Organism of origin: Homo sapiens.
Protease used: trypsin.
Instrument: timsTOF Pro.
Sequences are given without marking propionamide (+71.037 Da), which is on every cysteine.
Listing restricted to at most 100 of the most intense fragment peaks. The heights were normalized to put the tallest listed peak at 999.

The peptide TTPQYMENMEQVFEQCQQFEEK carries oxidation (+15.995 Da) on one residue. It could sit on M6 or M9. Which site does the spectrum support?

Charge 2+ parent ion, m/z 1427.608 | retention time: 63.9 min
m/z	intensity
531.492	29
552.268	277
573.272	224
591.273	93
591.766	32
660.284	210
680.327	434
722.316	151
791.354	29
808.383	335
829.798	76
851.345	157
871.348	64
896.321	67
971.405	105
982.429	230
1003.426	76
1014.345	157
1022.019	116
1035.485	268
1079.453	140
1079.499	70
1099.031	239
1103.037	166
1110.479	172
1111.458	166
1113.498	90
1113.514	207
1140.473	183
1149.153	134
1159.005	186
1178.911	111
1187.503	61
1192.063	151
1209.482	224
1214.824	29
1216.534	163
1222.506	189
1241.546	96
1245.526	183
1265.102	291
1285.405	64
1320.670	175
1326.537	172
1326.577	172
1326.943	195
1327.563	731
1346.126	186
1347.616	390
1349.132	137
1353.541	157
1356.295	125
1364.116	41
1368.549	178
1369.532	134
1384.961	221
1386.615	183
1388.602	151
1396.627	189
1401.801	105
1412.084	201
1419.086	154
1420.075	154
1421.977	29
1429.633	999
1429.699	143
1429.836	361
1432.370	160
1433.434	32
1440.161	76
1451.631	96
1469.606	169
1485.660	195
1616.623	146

Site = M9; peptide = TTPQYMENM[Oxidation]EQVFEQCQQFEEK. It is M9, and not M6, that fits b6 at 722.316 and b7 at 851.345.

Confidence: 95%
Fragment annotation:
552.27 y4
573.27 b5-H2O
591.27 b5
680.33 y5
722.32 b6
791.35 y6-NH3
808.38 y6
851.35 b7
982.43 y7
1110.48 y8
1222.51 y9-NH3
1326.54 y20^2+
1368.55 y21-NH3^2+
1369.53 b11
1386.62 y10
1419.09 parent-NH3^2+
1485.66 y11